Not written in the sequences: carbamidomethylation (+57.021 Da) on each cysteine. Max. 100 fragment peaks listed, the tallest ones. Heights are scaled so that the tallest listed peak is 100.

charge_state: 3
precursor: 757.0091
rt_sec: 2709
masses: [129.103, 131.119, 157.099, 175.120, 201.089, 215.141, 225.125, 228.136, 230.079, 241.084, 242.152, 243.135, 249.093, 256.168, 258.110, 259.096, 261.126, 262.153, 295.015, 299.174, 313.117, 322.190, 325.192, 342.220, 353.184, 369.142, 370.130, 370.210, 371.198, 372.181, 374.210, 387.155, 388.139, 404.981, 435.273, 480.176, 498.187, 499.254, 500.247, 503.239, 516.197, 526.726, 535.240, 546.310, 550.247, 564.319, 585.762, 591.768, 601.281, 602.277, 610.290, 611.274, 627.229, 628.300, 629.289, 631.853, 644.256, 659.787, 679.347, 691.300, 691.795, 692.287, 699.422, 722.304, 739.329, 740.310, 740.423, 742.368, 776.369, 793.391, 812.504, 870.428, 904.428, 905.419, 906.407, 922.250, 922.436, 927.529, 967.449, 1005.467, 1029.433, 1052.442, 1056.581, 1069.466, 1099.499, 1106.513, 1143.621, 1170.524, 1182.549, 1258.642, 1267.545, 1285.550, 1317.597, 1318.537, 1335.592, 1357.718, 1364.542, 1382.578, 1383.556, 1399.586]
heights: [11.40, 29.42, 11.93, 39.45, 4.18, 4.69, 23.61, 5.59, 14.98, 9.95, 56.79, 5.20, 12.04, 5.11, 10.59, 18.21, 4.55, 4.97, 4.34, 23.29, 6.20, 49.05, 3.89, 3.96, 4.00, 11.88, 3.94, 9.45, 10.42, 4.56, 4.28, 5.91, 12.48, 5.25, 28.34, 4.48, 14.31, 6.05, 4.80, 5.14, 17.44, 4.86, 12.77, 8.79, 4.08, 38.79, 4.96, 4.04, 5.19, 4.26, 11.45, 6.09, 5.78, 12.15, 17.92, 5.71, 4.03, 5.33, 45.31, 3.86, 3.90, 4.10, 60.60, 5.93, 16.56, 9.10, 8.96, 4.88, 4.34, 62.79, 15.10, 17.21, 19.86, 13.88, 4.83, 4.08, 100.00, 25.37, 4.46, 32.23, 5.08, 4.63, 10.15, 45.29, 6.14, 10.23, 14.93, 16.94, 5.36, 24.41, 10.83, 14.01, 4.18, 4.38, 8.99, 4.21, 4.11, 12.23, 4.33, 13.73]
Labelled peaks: 175.120 -> y1; 201.089 -> int. AE; 215.141 -> int. EI-CO; 225.125 -> b2-NH3; 228.136 -> int. IN; 230.079 -> int. ND; 241.084 -> int. EE-H2O; 242.152 -> b2; 243.135 -> int. EI; 249.093 -> int. TM(+15.99); 258.110 -> int. GAE; 259.096 -> int. EE; 299.174 -> b3; 322.190 -> y2; 342.220 -> a4; 353.184 -> b4-NH3; 370.130 -> int. EEE-H2O; 370.210 -> b4; 372.181 -> int. EEI; 387.155 -> int. GAEE; 388.139 -> int. EEE; 435.273 -> y3; 499.254 -> b5; 503.239 -> y8-CH4SO²⁺; 526.726 -> y8-NH3²⁺; 535.240 -> y8²⁺; 546.310 -> y4-H2O; 564.319 -> y4; 585.762 -> y9²⁺; 610.290 -> b6-H2O; 611.274 -> b6-NH3; 628.300 -> b6; 679.347 -> y5; 691.300 -> y11-H2O²⁺; 739.329 -> b7-H2O; 740.310 -> b7-NH3; 776.369 -> y6-NH3; 793.391 -> y6; 870.428 -> b8; 904.428 -> y7-H2O; 922.436 -> y7; 967.449 -> b9-NH3; 1005.467 -> y8-CH4SO; 1052.442 -> y8-NH3; 1069.466 -> y8; 1099.499 -> b10; 1170.524 -> y9; 1182.549 -> b11-H2O; 1267.545 -> y10-H2O; 1285.550 -> y10; 1335.592 -> y11-CH4SO; 1382.578 -> y11-NH3; 1399.586 -> y11
Leading candidate: LQGAEEEINDTM(+15.99)ENDELFR
Reliability: firm
PTMs: oxidation on M12; Elemental formula: C93H145N25O39S; Theoretical neutral mass: 2267.9852 Da; Bond coverage: 16 of 18; Protein: Adenylate kinase 9 (AK9, Q5TCS8); Position in protein: 298-316; Organism: Homo sapiens; Neutral mass: 2268.005 Da

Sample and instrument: Sampled organism(s): Homo sapiens. Protease used: trypsin. Dissociation method: HCD.